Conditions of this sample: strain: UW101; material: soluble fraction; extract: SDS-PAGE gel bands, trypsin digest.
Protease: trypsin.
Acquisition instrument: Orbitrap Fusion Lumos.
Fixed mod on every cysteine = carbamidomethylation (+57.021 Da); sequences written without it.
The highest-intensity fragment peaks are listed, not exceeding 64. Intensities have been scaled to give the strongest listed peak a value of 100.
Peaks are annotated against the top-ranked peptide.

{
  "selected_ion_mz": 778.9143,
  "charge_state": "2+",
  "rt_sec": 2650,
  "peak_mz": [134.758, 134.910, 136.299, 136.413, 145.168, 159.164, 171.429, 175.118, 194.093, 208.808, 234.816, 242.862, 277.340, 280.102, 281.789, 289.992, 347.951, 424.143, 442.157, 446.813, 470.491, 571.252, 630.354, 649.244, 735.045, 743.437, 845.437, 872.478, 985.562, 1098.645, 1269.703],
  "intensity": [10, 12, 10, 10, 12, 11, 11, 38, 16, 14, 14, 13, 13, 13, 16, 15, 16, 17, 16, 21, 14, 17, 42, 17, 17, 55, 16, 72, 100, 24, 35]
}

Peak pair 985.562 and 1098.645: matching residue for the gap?
gap=113.083; residue=leucine or isoleucine (L/I); residue mass=113.084

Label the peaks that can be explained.
y9 (985.562); y8 (872.478); y7 (743.437); y6 (630.354); y1 (175.118); y12 (1269.703); y10 (1098.645); b5-17 (442.157)

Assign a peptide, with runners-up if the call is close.
  TGEGNLLEIAIEAAR 0.99

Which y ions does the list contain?
y1, y6, y7, y8, y9, y10 and y12.

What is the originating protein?
methylmalonyl-CoA mutase (Fjoh_0014, A5FP21), residues 513 to 527.

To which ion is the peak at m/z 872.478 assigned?
That peak, m/z 872.478, is y8: the last 8 residues (EIAIEAAR), charge 1+.